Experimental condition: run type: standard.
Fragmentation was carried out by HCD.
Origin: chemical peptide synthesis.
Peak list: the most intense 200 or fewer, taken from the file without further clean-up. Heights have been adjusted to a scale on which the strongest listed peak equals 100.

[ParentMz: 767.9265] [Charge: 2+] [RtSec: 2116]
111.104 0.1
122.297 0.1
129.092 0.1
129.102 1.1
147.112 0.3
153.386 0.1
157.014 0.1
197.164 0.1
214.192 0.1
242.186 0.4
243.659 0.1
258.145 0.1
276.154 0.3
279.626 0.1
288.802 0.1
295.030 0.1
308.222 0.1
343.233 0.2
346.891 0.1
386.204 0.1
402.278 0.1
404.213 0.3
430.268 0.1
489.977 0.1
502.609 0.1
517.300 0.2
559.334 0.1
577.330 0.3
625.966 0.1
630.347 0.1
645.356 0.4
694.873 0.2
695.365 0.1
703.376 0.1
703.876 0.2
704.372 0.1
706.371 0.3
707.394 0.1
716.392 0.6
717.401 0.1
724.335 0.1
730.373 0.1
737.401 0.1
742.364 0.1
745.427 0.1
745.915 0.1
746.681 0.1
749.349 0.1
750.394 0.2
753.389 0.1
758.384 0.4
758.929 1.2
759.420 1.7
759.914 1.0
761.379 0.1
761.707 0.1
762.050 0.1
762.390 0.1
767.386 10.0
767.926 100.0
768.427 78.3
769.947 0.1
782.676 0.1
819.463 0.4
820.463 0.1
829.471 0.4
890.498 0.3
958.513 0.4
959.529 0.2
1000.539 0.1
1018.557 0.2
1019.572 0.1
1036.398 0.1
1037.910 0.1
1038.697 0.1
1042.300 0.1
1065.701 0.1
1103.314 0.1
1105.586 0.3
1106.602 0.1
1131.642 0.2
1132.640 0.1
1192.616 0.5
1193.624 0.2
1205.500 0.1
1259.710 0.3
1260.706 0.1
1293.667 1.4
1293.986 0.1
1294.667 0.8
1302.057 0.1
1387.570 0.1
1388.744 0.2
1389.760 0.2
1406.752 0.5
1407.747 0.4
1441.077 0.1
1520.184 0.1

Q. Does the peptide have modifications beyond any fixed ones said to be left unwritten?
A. Modifications to report: none.

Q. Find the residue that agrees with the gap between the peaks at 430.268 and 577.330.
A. That is a gap of 147.062, so it matches phenylalanine (F) (residue mass 147.068).

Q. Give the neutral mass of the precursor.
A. Neutral mass: 1533.838 Da; formula: (m/z − 1.00728) × 2.

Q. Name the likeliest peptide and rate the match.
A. KITSFELAQLQEK 0.99

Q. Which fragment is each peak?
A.
y1-H2O: 129.102
y1: 147.112
a2: 214.192
b2: 242.186
y2-H2O: 258.145
y2: 276.154
b3: 343.233
y3-H2O: 386.204
y3: 404.213
b4: 430.268
y4: 517.300
b5: 577.330
b11^2: 630.347
y5: 645.356
b12^2: 694.873
y12-NH3^2: 695.365
y12^2: 703.876
y12^2 M+1: 704.372
b6: 706.371
y6: 716.392
y6 M+1: 717.401
precursor-H2O^2: 758.929
precursor-NH3^2: 759.420
precursor^2: 767.926
precursor^2 M+1: 768.427
b7: 819.463
b7 M+1: 820.463
y7: 829.471
b8: 890.498
y8: 958.513
b9-H2O: 1000.539
b9: 1018.557
y9: 1105.586
b10: 1131.642
b10 M+1: 1132.640
y10: 1192.616
y10 M+1: 1193.624
b11: 1259.710
b11 M+1: 1260.706
y11: 1293.667
y11 M+1: 1294.667
b12: 1388.744
y12: 1406.752
y12 M+1: 1407.747